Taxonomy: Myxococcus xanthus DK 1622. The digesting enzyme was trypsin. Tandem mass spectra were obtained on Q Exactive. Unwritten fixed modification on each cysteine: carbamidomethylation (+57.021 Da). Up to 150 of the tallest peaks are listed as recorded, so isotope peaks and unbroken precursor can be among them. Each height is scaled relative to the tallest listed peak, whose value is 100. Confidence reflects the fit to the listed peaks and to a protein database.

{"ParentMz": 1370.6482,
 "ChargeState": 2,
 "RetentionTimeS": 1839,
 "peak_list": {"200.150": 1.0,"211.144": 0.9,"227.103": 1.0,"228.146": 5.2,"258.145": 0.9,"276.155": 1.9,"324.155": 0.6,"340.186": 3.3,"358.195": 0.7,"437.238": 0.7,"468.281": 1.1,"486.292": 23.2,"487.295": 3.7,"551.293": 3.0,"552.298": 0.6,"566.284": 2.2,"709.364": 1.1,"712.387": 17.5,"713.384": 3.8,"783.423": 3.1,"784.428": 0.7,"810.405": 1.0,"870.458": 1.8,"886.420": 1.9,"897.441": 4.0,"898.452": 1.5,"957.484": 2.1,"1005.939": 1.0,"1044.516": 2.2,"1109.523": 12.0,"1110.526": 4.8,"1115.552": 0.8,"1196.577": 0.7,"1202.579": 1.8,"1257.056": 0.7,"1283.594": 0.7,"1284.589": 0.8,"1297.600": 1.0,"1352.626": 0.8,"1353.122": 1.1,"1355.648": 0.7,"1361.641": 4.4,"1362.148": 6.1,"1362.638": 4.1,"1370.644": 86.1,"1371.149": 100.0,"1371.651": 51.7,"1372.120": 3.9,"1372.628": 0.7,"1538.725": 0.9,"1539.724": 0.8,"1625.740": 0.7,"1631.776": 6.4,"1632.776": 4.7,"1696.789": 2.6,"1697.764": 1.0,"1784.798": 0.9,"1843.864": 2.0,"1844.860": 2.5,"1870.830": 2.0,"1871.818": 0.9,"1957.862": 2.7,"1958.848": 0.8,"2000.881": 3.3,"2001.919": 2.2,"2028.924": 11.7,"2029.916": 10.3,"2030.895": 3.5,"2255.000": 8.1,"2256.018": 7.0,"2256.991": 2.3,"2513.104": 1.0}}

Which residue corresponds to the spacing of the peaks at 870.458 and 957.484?
Spacing 87.026 -> serine (S), residue mass 87.032.

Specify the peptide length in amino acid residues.
The peptide is 28 residues long.

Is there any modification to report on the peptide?
Negative.

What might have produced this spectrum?
RAPPESATSPDSSSPASASSSAPEPLEK
Estimated confidence: 99%

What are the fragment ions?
{"200.150": "a_2+", "211.144": "internal PL", "227.103": "internal PE", "228.146": "b_2+", "258.145": "y_2-H2O+", "276.155": "y_2+", "324.155": "internal PPE", "340.186": "internal EPL", "437.238": "internal PEPL", "468.281": "y_4-H2O+", "486.292": "y_4+", "487.295": "y_4+ M+1", "551.293": "b_5+", "552.298": "b_5+ M+1", "566.284": "internal PEPLE", "709.364": "b_7+", "712.387": "y_6+", "713.384": "y_6+ M+1", "783.423": "y_7+", "784.428": "y_7+ M+1", "810.405": "b_8+", "870.458": "y_8+", "897.441": "b_9+", "898.452": "b_9+ M+1", "957.484": "y_9+", "1005.939": "b_22-H2O++", "1044.516": "y_10+", "1109.523": "b_11+", "1110.526": "b_11+ M+1", "1115.552": "y_11+", "1196.577": "b_12+", "1202.579": "y_12+", "1257.056": "y_26++", "1283.594": "b_13+", "1284.589": "b_13+ M+1", "1297.600": "b_27++", "1352.626": "b_14-H2O+", "1361.641": "parent-H2O++", "1362.148": "parent-H2O++ M+1", "1370.644": "parent++", "1371.149": "parent++ M+1", "1371.651": "parent++ M+2", "1538.725": "b_16+", "1539.724": "b_16+ M+1", "1625.740": "b_17+", "1631.776": "y_17+", "1632.776": "y_17+ M+1", "1696.789": "b_18+", "1843.864": "y_19+", "1844.860": "y_19+ M+1", "1870.830": "b_20+", "1871.818": "b_20+ M+1", "1957.862": "b_21+", "2028.924": "b_22+", "2029.916": "b_22+ M+1", "2255.000": "b_24+", "2256.018": "b_24+ M+1", "2513.104": "y_26+"}

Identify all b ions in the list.
b2, b5, b7, b8, b9, b11, b12, b13, b16, b17, b18, b20, b21, b22, b24 and b27.